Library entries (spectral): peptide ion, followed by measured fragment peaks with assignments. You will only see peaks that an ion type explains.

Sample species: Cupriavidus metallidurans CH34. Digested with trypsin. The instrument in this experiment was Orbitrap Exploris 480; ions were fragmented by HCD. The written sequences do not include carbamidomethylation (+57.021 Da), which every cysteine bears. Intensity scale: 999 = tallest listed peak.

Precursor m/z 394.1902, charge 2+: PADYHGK
84.081, int 311 "Imm-K-NH3"
110.071, int 999 "Imm-H"
129.102, int 234 "y(1)-H2O+"
130.086, int 110 "y(1)-NH3+"
136.075, int 113 "Imm-Y"
141.102, int 711 "a(2)+"
147.113, int 124 "y(1)+"
169.097, int 218 "b(2)+"
186.124, int 84 "y(2)-H2O+"
187.108, int 61 "y(2)-NH3+"
195.088, int 165 "HG internal"
204.134, int 349 "y(2)+"
273.133, int 89 "YH-CO internal"
284.127, int 189 "b(3)+"
292.627, int 66 "b(5)++"
301.129, int 232 "YH internal"
323.183, int 77 "y(3)-H2O+"
341.193, int 496 "y(3)+"
358.152, int 41 "YHG internal"
416.156, int 188 "DYH internal"
419.193, int 69 "a(4)+"
447.185, int 79 "b(4)+"
473.180, int 48 "DYHG internal"
486.249, int 34 "y(4)-H2O+"
487.192, int 204 "ADYH internal"
504.256, int 345 "y(4)+"
556.254, int 65 "a(5)+"
584.245, int 34 "b(5)+"
601.275, int 46 "y(5)-H2O+"
619.283, int 312 "y(5)+"
672.309, int 106 "y(6)-H2O+"
690.320, int 828 "y(6)+"
Match confidence: 0.99

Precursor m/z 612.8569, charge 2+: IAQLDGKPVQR
157.133, int 360 "a(2)+"
175.119, int 615 "y(1)+"
185.128, int 418 "b(2)+"
313.186, int 562 "b(3)+"
456.769, int 171 "y(8)++"
499.298, int 940 "y(4)+"
511.791, int 178 "y(9)-H2O++"
512.280, int 453 "y(9)-NH3++"
556.315, int 368 "y(10)++"
684.416, int 902 "y(6)+"
799.444, int 999 "y(7)+"
912.528, int 826 "y(8)+"
1023.567, int 129 "y(9)-NH3+"
1040.579, int 217 "y(9)+"
Match confidence: 0.99

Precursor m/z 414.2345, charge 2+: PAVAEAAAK
101.107, int 14 "Imm-K"
129.102, int 222 "y(1)-H2O+"
130.086, int 155 "y(1)-NH3+"
141.102, int 921 "a(2)+"
143.081, int 27 "AA internal"
143.118, int 66 "AV-CO internal"
147.113, int 241 "y(1)+"
169.097, int 999 "b(2)+"
171.113, int 87 "AV internal"
173.092, int 16 "AE-CO internal"
200.139, int 48 "y(2)-H2O+"
201.087, int 87 "AE internal"
201.123, int 14 "y(2)-NH3+"
214.119, int 31 "AAA internal"
218.150, int 239 "y(2)+"
240.169, int 15 "a(3)+"
242.149, int 53 "AVA internal"
254.113, int 19 "AEA-H2O internal"
268.165, int 172 "b(3)+"
272.124, int 210 "AEA internal"
289.187, int 202 "y(3)+"
300.155, int 59 "VAE internal"
311.208, int 23 "a(4)+"
339.203, int 61 "b(4)+"
343.159, int 165 "AEAA internal"
360.224, int 247 "y(4)+"
371.194, int 102 "AVAE internal"
468.246, int 101 "b(5)+"
471.257, int 33 "y(5)-H2O+"
489.266, int 125 "y(5)+"
539.281, int 89 "b(6)+"
542.288, int 15 "y(6)-H2O+"
560.303, int 405 "y(6)+"
610.316, int 35 "b(7)+"
659.371, int 469 "y(7)+"
730.409, int 547 "y(8)+"
Match confidence: 0.99